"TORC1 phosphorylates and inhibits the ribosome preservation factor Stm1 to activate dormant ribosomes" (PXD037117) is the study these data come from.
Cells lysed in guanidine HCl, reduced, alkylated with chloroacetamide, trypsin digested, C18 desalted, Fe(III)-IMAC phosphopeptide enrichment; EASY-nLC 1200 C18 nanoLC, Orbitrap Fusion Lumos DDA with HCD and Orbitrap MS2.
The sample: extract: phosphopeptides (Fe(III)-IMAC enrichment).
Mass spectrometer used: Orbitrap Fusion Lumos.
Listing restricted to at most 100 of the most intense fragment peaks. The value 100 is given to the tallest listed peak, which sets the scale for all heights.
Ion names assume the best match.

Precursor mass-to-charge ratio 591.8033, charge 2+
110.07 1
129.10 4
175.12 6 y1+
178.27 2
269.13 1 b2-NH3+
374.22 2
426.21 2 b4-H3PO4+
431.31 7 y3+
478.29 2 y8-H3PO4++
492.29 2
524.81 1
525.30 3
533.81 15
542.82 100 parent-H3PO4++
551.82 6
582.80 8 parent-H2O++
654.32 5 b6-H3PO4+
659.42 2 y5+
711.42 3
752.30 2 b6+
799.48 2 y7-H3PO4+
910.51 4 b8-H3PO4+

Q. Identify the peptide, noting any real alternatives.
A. ERAS(+79.97)LDKKR - high, 99%